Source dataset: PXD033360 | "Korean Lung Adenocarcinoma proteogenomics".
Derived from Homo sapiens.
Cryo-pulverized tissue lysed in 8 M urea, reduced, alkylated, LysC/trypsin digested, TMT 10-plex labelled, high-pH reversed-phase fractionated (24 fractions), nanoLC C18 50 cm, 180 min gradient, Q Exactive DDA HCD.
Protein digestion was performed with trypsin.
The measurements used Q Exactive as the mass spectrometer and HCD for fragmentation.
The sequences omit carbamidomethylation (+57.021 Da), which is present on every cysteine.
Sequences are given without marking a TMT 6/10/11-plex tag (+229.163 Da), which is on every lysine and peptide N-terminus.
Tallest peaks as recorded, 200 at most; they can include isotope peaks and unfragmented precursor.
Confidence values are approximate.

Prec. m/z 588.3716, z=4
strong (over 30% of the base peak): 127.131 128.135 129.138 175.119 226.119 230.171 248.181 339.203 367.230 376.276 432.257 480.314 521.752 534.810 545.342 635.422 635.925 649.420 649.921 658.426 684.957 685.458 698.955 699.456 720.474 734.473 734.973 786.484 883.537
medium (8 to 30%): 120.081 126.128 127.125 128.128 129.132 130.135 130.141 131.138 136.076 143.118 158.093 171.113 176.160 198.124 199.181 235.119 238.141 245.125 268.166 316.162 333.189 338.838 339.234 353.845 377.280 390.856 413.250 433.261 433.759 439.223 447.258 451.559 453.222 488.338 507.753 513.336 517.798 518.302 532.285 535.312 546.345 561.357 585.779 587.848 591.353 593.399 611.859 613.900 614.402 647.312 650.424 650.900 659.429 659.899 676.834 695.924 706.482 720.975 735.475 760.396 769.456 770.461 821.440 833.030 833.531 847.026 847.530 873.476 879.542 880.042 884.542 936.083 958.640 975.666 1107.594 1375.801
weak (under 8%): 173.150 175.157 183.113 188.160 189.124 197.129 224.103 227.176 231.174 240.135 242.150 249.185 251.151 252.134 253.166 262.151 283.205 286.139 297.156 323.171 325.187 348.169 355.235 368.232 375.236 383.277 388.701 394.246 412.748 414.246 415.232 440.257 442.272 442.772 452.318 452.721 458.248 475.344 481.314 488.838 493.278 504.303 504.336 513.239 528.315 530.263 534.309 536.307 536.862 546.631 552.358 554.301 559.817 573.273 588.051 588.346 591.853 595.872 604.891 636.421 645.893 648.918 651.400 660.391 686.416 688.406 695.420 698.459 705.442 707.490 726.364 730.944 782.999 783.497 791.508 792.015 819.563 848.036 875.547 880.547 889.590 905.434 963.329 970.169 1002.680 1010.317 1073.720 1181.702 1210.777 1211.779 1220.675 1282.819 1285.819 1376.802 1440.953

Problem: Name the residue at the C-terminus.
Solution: That is arginine (R).

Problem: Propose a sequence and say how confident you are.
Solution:
* HLLLLRPPGAVAPQLLVASR	99%

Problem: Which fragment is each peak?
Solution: 126.128 = reporter, 127.125 = reporter, 127.131 = reporter, 128.128 = reporter, 128.135 = reporter, 129.132 = reporter, 129.138 = reporter, 130.135 = reporter, 130.141 = reporter, 131.138 = reporter, 143.118 = internal AV-CO, 158.093 = y1-NH3, 171.113 = internal AV, 175.119 = y1, 198.124 = internal PQ-CO, 199.181 = internal LL-CO, 226.119 = internal PQ, 227.176 = internal LL, 230.171 = whole tag, 231.174 = whole tag iso1, 242.150 = internal QL, 245.125 = y2-NH3, 252.134 = internal PPG, 262.151 = y2, 268.166 = internal VAP, 297.156 = internal APQ, 316.162 = y3-NH3, 323.171 = internal PPGA, 325.187 = internal PGAV, 333.189 = y3, 339.203 = internal PQL, 339.234 = a1, 355.235 = internal QLL, 367.230 = b1, 368.232 = b1 iso1, 383.277 = internal LLR, 414.246 = y4-H2O, 415.232 = y4-NH3, 432.257 = y4, 433.261 = y4 iso1, 442.272 = y8(2+), 452.318 = a2, 480.314 = b2, 481.314 = b2 iso1, 488.338 = b6(2+), 488.838 = b6(2+) iso1, 493.278 = internal PPGAVA, 528.315 = y5-NH3, 536.862 = b7(2+), 545.342 = y5, 546.345 = y5 iso1, 591.353 = y12(2+), 591.853 = y12(2+) iso1, 593.399 = b3, 604.891 = b9-H2O(2+), 613.900 = b9(2+), 614.402 = b9(2+) iso1, 649.420 = b10(2+), 649.921 = b10(2+) iso1, 650.424 = b10(2+) iso2, 658.426 = y6, 659.429 = y6 iso1, 688.406 = y14(2+), 698.955 = b11(2+), 699.456 = b11(2+) iso1, 706.482 = b4, 707.490 = b4 iso1, 734.473 = b12(2+), 734.973 = b12(2+) iso1, 735.475 = b12(2+) iso2, 769.456 = y7-NH3, 770.461 = y7-NH3 iso1, 782.999 = b13(2+), 783.497 = b13(2+) iso1, 786.484 = y7, 819.563 = b5, 847.026 = b14(2+), 847.530 = b14(2+) iso1, 848.036 = b14(2+) iso2, 879.542 = y17(2+), 880.042 = y17(2+) iso1, 880.547 = y17(2+) iso2, 883.537 = y8, 884.542 = y8 iso1, 936.083 = y18(2+), 958.640 = b6-NH3, 975.666 = b6, 1181.702 = y12, 1375.801 = y14, 1376.802 = y14 iso1

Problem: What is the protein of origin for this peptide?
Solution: BLOC-2 complex member HPS6 (HPS6, Q86YV9), residues 42 to 61.

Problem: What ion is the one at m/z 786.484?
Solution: m/z 786.484 is y7: the last 7 residues (QLLVASR), charge 1+.

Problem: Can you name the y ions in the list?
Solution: y1, y2, y3, y4, y5, y6, y7, y8, y12, y14, y17 and y18.